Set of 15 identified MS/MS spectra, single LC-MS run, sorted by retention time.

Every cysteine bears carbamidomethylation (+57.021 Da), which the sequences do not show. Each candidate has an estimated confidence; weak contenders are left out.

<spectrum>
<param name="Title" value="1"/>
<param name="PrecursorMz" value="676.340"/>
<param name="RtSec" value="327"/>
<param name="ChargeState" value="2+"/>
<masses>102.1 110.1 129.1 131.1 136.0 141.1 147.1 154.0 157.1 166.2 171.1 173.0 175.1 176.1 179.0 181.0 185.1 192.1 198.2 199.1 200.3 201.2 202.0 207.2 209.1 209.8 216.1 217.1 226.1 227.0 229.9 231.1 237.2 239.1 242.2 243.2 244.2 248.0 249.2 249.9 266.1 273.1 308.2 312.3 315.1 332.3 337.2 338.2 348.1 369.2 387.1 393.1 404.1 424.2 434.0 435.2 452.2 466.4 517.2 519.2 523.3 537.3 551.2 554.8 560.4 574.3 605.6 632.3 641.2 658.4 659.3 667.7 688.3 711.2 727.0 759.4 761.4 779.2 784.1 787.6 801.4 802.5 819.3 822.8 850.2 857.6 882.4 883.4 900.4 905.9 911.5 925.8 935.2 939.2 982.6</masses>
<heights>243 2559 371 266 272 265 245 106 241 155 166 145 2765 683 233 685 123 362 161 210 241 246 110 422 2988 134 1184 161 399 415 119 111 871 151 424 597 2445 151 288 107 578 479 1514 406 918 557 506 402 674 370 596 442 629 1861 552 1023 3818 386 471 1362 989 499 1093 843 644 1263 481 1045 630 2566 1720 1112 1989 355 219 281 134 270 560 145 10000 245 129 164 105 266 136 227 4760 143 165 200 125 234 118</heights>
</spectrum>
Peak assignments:
110.1 imm H
157.1 y1-H2O
175.1 y1
216.1 a2
226.1 b2-H2O
227.0 b2-NH3
244.2 b2
273.1 y2-NH3
315.1 b3
387.1 y3-NH3
404.1 y3
424.2 a4
435.2 b4-NH3
452.2 b4
517.2 y4
519.2 y9++
523.3 a5
551.2 b5
554.8 y10++
574.3 y5
688.3 y6
801.4 y7
802.5 y7 isotope
900.4 y8
Putative peptide: NEAHVLNGINDR (prob. 0.99)

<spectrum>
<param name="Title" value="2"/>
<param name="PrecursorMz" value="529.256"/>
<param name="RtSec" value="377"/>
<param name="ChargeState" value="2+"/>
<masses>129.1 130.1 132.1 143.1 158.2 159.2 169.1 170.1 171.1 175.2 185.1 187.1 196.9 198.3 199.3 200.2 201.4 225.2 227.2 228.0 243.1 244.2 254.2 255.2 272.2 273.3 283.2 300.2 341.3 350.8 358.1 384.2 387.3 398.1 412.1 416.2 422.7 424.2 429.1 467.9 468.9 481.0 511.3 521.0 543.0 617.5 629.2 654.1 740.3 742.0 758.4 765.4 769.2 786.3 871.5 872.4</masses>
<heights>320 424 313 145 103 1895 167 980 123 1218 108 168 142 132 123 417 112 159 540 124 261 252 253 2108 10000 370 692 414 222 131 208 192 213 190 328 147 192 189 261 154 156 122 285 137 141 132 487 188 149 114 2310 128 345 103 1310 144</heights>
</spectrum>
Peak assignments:
175.2 y1
254.2 y2-H2O
255.2 y2-NH3
272.2 y2 or a2
283.2 b2-NH3
300.2 b2
387.3 y3
429.1 b3
758.4 y6
871.5 y7
872.4 y7 isotope
Putative peptide: WLENQDPR (prob. 0.99)

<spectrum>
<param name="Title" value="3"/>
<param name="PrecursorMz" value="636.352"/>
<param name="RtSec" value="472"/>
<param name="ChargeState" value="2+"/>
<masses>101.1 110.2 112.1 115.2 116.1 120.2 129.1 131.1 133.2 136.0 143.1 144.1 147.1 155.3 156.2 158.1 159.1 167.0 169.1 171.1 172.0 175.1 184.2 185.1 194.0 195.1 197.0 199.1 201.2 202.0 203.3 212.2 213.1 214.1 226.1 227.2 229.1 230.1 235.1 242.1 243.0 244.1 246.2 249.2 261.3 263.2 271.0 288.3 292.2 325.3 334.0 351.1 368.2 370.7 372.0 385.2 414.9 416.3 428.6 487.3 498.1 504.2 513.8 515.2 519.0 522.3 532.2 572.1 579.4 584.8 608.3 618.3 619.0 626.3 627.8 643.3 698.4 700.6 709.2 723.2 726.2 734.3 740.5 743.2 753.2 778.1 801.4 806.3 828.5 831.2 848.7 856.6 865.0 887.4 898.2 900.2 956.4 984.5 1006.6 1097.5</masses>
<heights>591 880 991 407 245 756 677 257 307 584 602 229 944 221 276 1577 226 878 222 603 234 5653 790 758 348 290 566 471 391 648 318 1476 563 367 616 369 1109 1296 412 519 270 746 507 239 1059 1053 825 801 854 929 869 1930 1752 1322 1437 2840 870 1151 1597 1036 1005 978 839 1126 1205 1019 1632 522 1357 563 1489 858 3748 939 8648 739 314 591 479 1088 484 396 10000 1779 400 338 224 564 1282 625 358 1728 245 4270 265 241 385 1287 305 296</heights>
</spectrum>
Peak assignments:
120.2 imm F
158.1 y1-NH3
175.1 y1
212.2 b2-NH3
229.1 b2
288.3 y2
368.2 b3-NH3
370.7 y6++
385.2 b3
416.3 y3
504.2 a4
515.2 b4-NH3
522.3 y8++
532.2 b4
579.4 y9++
643.3 y5
740.5 y6
828.5 a7
856.6 b7
887.4 y7
984.5 b8
1097.5 b9
Putative peptide: NNRFPNLQLR (prob. 0.99)

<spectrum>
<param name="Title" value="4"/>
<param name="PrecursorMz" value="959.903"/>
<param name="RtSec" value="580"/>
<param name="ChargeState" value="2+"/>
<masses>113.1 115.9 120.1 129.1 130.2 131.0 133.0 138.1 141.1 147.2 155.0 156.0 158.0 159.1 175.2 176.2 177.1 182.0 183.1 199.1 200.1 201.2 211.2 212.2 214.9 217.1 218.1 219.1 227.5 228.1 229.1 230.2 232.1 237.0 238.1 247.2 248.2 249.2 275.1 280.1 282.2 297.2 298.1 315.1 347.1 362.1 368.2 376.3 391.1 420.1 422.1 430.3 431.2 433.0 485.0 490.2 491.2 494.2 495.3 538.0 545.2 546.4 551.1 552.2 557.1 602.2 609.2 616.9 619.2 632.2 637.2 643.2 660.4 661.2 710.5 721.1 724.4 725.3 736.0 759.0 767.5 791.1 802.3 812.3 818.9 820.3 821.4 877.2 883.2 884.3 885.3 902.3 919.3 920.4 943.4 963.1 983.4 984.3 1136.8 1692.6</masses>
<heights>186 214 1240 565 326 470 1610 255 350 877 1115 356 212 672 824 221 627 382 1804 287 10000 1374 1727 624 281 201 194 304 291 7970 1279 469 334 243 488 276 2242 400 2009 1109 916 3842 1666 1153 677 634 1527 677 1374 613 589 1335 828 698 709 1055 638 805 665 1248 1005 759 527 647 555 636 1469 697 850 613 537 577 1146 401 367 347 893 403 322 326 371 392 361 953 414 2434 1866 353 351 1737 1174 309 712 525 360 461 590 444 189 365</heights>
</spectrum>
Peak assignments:
120.1 imm F
129.1 y1-H2O
147.2 y1
200.1 a2
211.2 b2-NH3
228.1 b2
248.2 y2
297.2 b3-H2O
315.1 b3
347.1 y3
368.2 b4-H2O
494.2 y4
609.2 y5
632.2 a7
643.2 b7-NH3
660.4 b7
724.4 y6
725.3 y6 isotope
884.3 y7
885.3 y7 isotope
919.3 b9-NH3
920.4 b9-NH3 isotope
983.4 y8
984.3 y8 isotope
Putative peptide: NLSACGGFEVCDDM(+15.99)VTK (prob. 0.99)

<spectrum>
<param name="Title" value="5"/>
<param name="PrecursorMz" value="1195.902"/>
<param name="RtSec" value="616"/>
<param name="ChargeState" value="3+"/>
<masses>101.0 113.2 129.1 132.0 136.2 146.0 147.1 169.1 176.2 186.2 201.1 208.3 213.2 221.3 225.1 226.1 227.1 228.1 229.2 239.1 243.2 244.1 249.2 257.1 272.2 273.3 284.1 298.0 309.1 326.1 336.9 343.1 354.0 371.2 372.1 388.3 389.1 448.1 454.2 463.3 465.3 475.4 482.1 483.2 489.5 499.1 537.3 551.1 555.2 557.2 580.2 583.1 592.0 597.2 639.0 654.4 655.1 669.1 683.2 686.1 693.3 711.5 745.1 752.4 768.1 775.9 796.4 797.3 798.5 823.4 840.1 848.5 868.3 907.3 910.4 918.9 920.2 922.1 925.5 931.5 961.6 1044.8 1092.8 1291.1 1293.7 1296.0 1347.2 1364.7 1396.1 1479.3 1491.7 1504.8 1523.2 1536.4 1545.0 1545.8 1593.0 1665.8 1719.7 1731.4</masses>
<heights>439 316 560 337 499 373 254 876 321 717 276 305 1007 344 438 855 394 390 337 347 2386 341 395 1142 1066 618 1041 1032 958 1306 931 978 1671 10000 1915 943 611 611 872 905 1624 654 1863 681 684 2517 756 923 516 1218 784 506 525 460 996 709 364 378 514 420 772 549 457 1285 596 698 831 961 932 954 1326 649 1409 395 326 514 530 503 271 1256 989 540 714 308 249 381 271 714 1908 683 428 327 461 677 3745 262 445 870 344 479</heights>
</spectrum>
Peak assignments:
101.0 a2
129.1 b2
239.1 b3-H2O
257.1 b3
272.2 y2
343.1 a4
354.0 b4-NH3 or y3-NH3
371.2 y3 or b4
482.1 b5-NH3
483.2 b5-NH3 isotope
499.1 b5
557.2 y5
654.4 y6
796.4 b8
931.5 y17++
961.6 y9-NH3
1347.2 y25++
1396.1 y26++
Putative peptide: AGQNQPAEPDASACTPESPQEELLSRPAPADVPR (prob. 0.90)

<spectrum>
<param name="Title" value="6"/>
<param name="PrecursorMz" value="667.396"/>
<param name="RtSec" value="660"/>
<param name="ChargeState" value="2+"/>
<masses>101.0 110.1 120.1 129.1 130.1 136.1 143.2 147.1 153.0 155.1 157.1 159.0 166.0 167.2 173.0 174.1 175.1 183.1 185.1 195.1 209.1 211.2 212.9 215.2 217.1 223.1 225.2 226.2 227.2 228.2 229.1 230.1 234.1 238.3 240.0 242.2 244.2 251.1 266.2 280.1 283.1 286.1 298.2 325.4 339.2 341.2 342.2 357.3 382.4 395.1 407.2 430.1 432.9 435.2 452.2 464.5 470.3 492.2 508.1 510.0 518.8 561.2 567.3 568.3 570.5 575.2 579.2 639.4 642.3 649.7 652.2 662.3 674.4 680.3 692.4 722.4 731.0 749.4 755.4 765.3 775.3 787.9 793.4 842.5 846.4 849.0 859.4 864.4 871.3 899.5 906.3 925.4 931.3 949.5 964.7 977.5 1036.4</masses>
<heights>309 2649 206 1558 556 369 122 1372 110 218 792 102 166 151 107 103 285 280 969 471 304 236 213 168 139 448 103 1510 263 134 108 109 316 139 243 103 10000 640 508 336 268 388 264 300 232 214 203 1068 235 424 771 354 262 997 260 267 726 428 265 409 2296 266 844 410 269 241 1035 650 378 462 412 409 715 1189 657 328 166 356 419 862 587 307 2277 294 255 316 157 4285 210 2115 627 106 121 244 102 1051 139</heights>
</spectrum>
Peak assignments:
110.1 imm H
129.1 y1-H2O
147.1 y1
157.1 a2
185.1 b2
226.2 y2-H2O
244.2 y2
280.1 b3-H2O
298.2 b3
339.2 y3-H2O
357.3 y3
407.2 a4
435.2 b4
470.3 y4
492.2 b5
518.8 y10++
561.2 b6-H2O
567.3 y5-H2O
579.2 b6
642.3 y6
674.4 b7-H2O
692.4 b7
749.4 b8
755.4 y7
842.5 y8
846.4 b9-H2O
864.4 b9
899.5 y9
977.5 b10
Putative peptide: ALIHGSIGDILPK (prob. 0.99)

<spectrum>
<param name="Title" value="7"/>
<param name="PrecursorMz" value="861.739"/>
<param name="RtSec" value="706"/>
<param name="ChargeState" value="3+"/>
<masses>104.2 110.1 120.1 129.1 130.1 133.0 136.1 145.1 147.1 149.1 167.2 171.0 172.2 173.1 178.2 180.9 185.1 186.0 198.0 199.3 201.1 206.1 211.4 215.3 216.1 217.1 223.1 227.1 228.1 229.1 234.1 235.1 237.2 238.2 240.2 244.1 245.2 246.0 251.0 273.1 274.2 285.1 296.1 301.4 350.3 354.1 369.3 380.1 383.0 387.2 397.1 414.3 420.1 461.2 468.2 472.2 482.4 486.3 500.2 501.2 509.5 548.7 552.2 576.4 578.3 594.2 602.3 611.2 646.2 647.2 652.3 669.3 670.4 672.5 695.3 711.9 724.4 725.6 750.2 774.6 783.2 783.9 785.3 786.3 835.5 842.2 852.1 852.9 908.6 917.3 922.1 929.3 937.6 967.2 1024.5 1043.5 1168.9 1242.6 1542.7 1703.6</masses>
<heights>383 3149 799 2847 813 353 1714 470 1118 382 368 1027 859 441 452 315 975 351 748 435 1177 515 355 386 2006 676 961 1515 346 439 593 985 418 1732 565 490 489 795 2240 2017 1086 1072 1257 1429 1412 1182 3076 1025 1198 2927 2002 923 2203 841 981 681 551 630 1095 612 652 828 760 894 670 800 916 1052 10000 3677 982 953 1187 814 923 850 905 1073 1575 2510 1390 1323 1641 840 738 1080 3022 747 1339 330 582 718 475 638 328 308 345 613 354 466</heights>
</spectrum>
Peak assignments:
104.2 imm M
110.1 imm H
129.1 y1-H2O
136.1 imm Y
147.1 y1
185.1 a2
369.3 a4
380.1 b4-NH3
397.1 b4
420.1 y3
468.2 y11+++
578.3 y9++
646.2 y5
647.2 y5 isotope
652.3 b7-NH3
669.3 b7
750.2 b8-H2O
774.6 y6 or y12-H2O++
783.2 y12++
852.1 y13++
908.6 y14++
1024.5 y8
1242.6 y10
Putative peptide: (-17.03)-QTALGNTVLHYCSMYSKPECLK (prob. 0.99)

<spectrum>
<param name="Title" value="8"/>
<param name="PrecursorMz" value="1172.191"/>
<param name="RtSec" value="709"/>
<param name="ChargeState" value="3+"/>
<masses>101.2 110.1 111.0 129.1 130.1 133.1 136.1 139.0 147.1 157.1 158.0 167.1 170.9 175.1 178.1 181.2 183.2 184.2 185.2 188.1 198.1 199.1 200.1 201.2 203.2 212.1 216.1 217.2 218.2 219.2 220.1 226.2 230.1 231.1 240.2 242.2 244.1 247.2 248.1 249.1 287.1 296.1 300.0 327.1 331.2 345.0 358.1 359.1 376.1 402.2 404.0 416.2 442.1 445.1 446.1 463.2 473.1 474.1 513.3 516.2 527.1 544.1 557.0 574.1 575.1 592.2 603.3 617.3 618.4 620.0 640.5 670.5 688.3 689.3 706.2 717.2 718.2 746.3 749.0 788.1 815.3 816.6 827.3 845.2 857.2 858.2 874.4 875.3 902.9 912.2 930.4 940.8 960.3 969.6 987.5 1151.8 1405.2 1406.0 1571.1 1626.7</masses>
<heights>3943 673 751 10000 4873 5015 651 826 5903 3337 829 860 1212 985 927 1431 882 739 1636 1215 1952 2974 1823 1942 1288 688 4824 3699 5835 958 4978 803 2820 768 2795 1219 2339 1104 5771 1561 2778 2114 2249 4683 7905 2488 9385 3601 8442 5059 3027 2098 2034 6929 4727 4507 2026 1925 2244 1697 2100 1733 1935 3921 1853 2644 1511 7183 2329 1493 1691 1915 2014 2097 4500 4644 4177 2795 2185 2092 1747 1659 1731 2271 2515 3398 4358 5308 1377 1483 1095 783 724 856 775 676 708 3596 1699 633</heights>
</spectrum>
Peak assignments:
129.1 y1-H2O
133.1 a1
136.1 imm Y
147.1 y1
201.2 y2-NH3
218.2 y2
220.1 a2
230.1 b2-H2O
248.1 b2
331.2 y3
358.1 b3-H2O
376.1 b3
402.2 y4
445.1 b4-H2O
463.2 b4
513.3 y5-NH3
592.2 b5
617.3 y6
618.4 y6 isotope
688.3 b6-H2O
689.3 b6-NH3
706.2 b6
746.3 y7
874.4 y8
987.5 y9
1405.2 y24++
Putative peptide: CSQSENPSECQDKGEEELEKYIQESQALAK (prob. 0.90)

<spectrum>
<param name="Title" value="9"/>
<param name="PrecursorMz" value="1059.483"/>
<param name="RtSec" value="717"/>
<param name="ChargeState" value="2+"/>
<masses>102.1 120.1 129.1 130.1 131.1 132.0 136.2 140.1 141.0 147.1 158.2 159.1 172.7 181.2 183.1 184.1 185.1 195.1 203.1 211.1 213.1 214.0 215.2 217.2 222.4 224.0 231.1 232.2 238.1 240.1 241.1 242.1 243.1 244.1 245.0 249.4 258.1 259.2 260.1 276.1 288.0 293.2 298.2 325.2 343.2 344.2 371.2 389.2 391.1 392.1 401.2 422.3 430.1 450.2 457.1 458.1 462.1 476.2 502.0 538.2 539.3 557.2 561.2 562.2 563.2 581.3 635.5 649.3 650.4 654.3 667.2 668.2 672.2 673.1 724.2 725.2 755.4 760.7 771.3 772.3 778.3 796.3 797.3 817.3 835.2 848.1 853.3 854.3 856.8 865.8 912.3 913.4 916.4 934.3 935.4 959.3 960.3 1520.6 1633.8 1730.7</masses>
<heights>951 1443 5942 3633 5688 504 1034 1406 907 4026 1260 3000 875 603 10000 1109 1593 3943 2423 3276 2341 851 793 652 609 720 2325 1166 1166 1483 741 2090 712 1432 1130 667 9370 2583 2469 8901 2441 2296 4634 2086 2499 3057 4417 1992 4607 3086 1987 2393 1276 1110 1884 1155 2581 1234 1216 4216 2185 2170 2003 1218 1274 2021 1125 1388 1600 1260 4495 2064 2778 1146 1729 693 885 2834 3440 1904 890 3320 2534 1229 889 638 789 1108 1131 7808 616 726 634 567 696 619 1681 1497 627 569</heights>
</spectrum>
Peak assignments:
102.1 a1
120.1 imm F
129.1 y1-H2O
136.2 imm Y
147.1 y1
203.1 a2
213.1 b2-H2O
231.1 b2
258.1 y2-H2O
276.1 y2
288.0 b3
371.2 b4-H2O
389.2 b4
391.1 y3
538.2 y4
581.3 b6-H2O
649.3 y5-H2O
667.2 y5
778.3 y6-H2O
796.3 y6
817.3 b8
865.8 y14++
916.4 y15++
935.4 y16-H2O++
959.3 y7
Putative peptide: ETGTPISMKDVYEEFDEK (prob. 0.99)

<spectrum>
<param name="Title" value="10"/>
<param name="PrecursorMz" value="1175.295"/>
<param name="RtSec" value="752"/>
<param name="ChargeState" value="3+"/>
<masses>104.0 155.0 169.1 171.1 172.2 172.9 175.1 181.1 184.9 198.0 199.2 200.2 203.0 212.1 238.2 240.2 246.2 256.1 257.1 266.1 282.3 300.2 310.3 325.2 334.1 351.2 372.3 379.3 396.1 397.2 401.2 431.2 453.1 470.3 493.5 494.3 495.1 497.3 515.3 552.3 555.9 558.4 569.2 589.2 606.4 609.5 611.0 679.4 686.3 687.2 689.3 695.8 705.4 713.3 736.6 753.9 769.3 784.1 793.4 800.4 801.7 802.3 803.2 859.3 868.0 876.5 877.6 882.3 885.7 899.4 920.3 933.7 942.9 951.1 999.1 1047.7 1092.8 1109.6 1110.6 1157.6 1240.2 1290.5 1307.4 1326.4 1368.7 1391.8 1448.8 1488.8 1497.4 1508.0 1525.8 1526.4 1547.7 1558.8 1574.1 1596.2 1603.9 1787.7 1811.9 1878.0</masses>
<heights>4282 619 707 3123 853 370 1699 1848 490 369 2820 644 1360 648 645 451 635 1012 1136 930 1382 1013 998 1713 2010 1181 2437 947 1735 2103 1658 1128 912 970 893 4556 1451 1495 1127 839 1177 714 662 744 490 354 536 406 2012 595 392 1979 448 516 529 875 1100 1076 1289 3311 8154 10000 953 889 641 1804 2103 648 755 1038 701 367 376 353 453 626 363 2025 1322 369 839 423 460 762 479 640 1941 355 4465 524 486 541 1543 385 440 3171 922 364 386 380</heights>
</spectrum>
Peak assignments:
104.0 imm M
175.1 y1
184.9 b2-H2O
203.0 b2
334.1 b3
401.2 y8++
431.2 b4
470.3 y5-NH3
558.4 y6
686.3 y7
687.2 y7 isotope
753.9 y15++
769.3 b8-H2O
784.1 b16++
800.4 y8
802.3 y16++
882.3 y9-NH3
899.4 y9
951.1 y19++
1109.6 y11
1110.6 y11 isotope
1290.5 y26++
1391.8 y14-NH3
1448.8 y30++
1547.7 y32++
1596.2 y33++
Putative peptide: SDMPTPGTSATPGLRPGLGKPPAIDPLVNQAAAGLR (prob. 0.90)

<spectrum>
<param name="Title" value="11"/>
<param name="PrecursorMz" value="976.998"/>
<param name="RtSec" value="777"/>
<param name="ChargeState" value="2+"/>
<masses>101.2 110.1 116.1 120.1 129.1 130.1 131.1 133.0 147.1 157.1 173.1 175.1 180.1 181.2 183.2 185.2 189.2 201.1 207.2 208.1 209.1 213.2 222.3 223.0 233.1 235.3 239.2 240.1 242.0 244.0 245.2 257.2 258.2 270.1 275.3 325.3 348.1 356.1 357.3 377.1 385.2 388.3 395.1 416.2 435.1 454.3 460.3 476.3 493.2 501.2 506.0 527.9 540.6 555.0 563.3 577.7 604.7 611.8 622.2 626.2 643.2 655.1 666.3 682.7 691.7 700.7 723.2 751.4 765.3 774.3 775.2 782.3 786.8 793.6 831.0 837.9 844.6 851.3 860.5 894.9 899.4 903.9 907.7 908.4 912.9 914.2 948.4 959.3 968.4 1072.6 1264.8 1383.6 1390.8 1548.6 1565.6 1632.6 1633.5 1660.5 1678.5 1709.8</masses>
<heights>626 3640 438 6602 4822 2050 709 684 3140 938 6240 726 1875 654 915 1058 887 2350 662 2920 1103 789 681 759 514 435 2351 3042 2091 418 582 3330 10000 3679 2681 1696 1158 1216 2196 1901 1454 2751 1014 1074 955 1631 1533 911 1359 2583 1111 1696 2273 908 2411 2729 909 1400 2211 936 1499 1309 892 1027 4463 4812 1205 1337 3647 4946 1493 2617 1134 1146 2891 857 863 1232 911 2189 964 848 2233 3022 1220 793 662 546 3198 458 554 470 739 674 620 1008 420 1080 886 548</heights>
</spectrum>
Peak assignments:
101.2 a1
120.1 imm F
129.1 y1-H2O
147.1 y1
208.1 b2-H2O
257.2 y2-H2O
258.2 y2-NH3
275.3 y2
325.3 b3
388.3 y3
395.1 b4-NH3
622.2 y5
782.3 y6
793.6 b7-NH3
903.9 b15++ or y15-H2O++
908.4 b8-NH3
968.4 parent-H2O++
1072.6 b9
1390.8 a12
1548.6 b13-NH3
1565.6 b13
1709.8 y14-H2O
Putative peptide: QPVSERLDFVCSFLQK (prob. 0.99)

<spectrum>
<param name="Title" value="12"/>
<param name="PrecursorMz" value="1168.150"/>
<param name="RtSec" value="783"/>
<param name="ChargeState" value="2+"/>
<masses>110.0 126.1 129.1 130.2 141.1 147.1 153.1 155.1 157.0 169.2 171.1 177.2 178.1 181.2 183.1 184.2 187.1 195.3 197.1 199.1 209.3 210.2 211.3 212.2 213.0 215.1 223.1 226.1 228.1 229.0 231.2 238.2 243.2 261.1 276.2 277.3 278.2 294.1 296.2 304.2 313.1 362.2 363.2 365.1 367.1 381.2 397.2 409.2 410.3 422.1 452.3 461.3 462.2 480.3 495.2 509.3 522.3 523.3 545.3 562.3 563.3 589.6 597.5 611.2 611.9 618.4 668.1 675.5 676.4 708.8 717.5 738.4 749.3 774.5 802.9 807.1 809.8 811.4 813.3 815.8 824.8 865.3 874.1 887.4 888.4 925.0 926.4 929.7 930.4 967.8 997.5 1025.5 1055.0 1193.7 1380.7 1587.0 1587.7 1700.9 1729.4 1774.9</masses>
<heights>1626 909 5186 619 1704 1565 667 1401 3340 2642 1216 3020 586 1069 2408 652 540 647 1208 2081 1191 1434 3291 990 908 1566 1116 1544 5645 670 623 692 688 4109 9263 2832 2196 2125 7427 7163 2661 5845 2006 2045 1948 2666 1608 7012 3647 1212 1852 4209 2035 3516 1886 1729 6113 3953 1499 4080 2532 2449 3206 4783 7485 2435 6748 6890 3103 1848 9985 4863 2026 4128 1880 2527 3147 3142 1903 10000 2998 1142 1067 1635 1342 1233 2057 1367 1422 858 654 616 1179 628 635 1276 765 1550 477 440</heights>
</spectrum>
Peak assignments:
110.0 imm H
129.1 a2
147.1 y1
210.2 b3-H2O
228.1 b3
243.2 y2-H2O
261.1 y2
362.2 y3
363.2 y3 isotope
422.1 b5
461.3 y4
495.2 a6
545.3 y5-NH3
562.3 y5
618.4 b7-H2O
675.5 y6
676.4 y6 isotope
774.5 y7
887.4 y8 or b18++
1193.7 b13-NH3
1587.0 y15
Putative peptide: GVAPPTLITDSTGTHLVLTVTNK (prob. 0.99)

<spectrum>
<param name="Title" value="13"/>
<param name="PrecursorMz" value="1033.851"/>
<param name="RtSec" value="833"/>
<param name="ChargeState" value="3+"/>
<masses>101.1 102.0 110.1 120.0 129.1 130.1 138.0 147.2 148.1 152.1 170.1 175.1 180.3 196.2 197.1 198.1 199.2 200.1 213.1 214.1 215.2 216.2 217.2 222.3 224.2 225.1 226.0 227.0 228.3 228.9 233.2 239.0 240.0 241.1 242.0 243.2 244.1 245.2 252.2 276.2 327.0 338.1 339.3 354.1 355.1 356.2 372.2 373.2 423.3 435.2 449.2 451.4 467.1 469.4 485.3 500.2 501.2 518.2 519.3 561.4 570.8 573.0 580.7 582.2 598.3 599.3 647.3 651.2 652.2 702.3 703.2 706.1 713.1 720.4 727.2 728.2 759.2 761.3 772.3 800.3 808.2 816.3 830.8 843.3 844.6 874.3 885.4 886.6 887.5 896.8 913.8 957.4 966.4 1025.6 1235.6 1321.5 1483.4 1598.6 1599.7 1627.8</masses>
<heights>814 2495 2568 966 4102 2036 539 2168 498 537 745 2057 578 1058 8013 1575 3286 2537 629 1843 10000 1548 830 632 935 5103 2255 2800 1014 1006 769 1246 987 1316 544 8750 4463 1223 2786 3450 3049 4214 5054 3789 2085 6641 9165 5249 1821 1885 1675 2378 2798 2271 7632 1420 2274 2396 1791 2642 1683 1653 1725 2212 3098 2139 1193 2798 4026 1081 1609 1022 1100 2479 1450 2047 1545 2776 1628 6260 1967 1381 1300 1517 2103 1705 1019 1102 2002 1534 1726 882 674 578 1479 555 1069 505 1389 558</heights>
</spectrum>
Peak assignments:
102.0 a1
129.1 y1-H2O
147.2 y1
215.2 a2
225.1 b2-H2O
243.2 b2
276.2 y2
354.1 b3-H2O
356.2 b6++
372.2 b3
485.3 b4
500.2 y4-H2O
501.2 y4-NH3
518.2 y4
598.3 b5
647.3 y5
761.3 y6
830.8 y13++
874.3 y7
Putative peptide: EIEILIEENEDLKQQCIQLNEEIEK (prob. 0.99)

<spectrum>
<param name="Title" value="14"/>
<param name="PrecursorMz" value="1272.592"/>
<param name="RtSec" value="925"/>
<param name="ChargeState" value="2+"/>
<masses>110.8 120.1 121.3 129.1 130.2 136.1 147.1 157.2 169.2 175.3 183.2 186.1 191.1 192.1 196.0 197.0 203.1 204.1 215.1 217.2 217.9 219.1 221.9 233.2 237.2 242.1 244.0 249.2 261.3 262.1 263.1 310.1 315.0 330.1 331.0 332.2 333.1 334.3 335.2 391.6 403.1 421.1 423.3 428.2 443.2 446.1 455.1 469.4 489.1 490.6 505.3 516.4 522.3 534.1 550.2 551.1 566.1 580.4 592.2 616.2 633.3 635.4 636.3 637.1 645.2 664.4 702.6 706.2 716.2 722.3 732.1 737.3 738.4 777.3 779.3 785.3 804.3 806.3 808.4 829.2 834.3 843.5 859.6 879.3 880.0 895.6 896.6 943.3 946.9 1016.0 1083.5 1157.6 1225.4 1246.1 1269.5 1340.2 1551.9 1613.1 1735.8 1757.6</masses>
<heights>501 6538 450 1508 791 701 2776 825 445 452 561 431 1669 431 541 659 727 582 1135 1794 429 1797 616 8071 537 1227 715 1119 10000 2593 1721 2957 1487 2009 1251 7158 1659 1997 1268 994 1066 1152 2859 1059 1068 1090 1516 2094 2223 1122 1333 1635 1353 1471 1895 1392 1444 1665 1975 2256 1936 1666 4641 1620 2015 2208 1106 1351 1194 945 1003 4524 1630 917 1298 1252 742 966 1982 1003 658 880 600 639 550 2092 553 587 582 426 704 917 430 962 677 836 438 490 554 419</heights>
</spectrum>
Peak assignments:
120.1 imm F
129.1 y1-H2O
136.1 imm Y
147.1 y1
233.2 a2
261.3 b2
310.1 y2
332.2 b3
423.3 y3
505.3 y4-NH3
522.3 y4
635.4 y12++
636.3 y6
737.3 y7
738.4 y7 isotope
808.4 y8
1269.5 y12
Putative peptide: LFAFDSEGNYMLTCSATGGVIYK (prob. 0.99)

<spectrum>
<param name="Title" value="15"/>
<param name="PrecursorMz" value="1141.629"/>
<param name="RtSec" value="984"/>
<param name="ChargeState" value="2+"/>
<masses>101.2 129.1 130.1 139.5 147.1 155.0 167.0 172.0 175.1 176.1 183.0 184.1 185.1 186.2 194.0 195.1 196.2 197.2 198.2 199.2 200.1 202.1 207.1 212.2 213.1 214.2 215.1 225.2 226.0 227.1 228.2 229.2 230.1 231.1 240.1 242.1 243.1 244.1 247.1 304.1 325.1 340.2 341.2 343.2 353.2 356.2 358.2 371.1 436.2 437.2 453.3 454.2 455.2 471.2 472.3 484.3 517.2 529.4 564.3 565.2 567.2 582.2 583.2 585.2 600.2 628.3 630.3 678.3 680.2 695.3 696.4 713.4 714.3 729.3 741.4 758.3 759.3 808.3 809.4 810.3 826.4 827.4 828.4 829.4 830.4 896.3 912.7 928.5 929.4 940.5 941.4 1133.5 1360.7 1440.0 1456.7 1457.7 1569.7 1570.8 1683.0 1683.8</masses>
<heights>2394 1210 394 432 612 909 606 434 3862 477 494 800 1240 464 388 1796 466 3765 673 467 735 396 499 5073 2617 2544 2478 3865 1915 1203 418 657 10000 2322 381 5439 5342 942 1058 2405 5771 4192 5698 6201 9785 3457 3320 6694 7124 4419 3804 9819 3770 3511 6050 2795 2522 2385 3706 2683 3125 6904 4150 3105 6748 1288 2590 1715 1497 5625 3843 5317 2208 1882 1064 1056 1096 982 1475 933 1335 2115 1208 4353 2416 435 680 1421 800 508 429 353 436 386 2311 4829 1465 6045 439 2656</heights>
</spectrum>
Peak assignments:
175.1 y1
225.2 b2-H2O
304.1 y2
343.2 a3
353.2 b3-H2O
371.1 b3
454.2 b4-H2O
455.2 b4-H2O isotope
472.3 b4
517.2 y4
582.2 b5-H2O
600.2 b5
630.3 y5
680.2 y13++
695.3 b6-H2O
713.4 b6
714.3 b6 isotope
741.4 y6-NH3
758.3 y6
808.3 b7-H2O
809.4 b7-NH3
810.3 b7-NH3 isotope
826.4 b7
829.4 y7
830.4 y7 isotope
928.5 y8
929.4 y8 isotope
1133.5 b11-NH3
1456.7 y14
1569.7 y15
1683.0 y16
Putative peptide: ELQTQILPGAVGFVAQLNVER (prob. 0.99)

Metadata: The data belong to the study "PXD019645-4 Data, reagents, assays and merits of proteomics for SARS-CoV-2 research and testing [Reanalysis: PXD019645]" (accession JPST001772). Digestion of the proteins employed trypsin. MS used: Orbitrap Fusion Lumos. Low-resolution MS/MS; allow 0.5 m/z on fragment masses.